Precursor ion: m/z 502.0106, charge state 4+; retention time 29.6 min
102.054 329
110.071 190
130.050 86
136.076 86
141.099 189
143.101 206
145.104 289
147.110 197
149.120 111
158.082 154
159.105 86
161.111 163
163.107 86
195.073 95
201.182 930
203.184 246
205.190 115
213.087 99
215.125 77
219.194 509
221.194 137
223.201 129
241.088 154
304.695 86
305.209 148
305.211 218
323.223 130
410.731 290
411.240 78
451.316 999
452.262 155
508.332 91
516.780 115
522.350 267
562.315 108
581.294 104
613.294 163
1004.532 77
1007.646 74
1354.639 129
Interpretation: (+304.21)-FRPDM(+15.99)EEEEAK(+304.21)
Reliability: firm
Explained intensity: 31%
Bonds covered: 6 of 10
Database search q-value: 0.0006
Observed mass: 2004.013 Da
Residues whose order the peaks leave open: F1-R2, P3-D4, M5-E7
Assignments: 102.054 immonium E, 304.695 b2^2+, 305.211 cleaved tag, 410.731 b4^2+, 451.316 y1, 522.350 y2, 613.294 b7^2+, 1354.639 b8

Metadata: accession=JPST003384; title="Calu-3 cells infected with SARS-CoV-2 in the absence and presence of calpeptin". Species of origin: Homo sapiens. The sample: strain: Calu-3; material: cells. Cleaved with trypsin. Instrument | TripleTOF 5600.